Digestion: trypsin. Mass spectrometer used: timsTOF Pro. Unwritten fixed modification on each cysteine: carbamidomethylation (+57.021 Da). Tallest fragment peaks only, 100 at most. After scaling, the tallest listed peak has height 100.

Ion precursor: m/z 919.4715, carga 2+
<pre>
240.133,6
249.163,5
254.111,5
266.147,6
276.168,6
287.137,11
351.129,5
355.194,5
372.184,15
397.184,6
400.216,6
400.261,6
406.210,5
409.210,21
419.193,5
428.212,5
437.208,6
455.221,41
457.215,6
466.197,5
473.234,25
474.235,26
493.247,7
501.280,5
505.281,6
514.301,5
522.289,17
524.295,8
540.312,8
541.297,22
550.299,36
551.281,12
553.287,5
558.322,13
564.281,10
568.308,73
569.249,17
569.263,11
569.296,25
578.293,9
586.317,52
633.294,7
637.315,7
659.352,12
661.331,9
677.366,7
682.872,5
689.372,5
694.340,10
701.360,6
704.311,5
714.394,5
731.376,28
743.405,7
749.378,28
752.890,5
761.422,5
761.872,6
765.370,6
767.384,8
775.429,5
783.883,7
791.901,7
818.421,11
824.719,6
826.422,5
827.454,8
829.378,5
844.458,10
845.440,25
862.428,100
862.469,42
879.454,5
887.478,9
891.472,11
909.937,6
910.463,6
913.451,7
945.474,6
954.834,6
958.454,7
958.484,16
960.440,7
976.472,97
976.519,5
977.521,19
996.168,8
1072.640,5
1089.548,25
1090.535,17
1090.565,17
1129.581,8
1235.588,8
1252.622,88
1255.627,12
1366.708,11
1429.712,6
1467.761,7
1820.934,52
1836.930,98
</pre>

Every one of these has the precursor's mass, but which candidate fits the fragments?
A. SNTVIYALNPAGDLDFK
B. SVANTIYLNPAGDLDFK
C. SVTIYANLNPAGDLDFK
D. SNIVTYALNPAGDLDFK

B. Matches (b and y ions) = 12 for A, 17 for B, 13 for C and 12 for D.

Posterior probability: 0.99
Marked peaks: [(240.133, "b3-H2O+"), (276.168, "y2-H2O+"), (287.137, "int. ANT"), (372.184, "b4+"), (400.216, "int. ANTI"), (409.210, "y3+"), (455.221, "b5-H2O+"), (473.234, "b5+"), (522.289, "y4+"), (558.322, "a6+"), (568.308, "b6-H2O+"), (569.296, "b6-NH3+"), (586.317, "b6+"), (637.315, "y5+"), (694.340, "y6+"), (731.376, "b7-H2O+"), (749.378, "b7+"), (765.370, "y7+"), (826.422, "y15++"), (844.458, "b8-H2O+"), (845.440, "b8-NH3+"), (862.428, "y8+"), (862.469, "b8+"), (910.463, "precursor-H2O++"), (958.454, "y9-H2O+"), (958.484, "b9-H2O+"), (976.472, "y9+"), (976.519, "b9+"), (1089.548, "y10+"), (1235.588, "y11-NH3+"), (1252.622, "y11+"), (1429.712, "b14+")]